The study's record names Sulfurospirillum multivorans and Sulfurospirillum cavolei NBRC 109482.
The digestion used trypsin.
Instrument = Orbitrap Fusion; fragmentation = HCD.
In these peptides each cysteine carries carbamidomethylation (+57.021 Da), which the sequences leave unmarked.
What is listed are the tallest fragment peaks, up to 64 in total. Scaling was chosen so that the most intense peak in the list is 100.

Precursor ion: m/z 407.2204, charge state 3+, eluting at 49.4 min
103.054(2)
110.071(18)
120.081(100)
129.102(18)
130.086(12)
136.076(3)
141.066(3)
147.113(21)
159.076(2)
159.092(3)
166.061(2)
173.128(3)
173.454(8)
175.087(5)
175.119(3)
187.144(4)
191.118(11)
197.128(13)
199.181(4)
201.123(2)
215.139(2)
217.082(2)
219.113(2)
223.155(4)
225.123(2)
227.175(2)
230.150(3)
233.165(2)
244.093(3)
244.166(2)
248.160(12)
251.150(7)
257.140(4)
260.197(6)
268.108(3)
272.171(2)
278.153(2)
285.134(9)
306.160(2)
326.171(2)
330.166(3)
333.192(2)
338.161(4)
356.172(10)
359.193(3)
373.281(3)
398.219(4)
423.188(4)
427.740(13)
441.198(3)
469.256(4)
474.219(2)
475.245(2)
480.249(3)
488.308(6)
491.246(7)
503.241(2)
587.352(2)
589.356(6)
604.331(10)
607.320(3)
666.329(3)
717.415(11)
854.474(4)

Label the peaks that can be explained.
147.113: y1
248.160: y2
491.246: y4
604.331: y5
717.415: y6
854.474: y7
427.740: y7^2
219.113: b2
503.241: b4
129.102: y1-H2O
130.086: y1-NH3
230.150: y2-H2O
359.193: y3-H2O
474.219: y4-NH3
191.118: a2
475.245: a4
199.181: int LI-CO
223.155: int HL-CO
227.175: int LI
244.093: int NE
251.150: int HL
257.140: int FH-CO
285.134: int FH
356.172: int AFH
398.219: int FHL
469.256: int AFHL
110.071: H immonium
120.081: F immonium

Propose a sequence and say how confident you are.
FAFHLINETK [0.99]

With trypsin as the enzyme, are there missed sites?
No missed cleavages.

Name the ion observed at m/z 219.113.
m/z 219.113 represents b2, namely the first 2 residues (FA), charge 1+.

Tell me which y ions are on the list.
y1, y2, y4, y5, y6 and y7.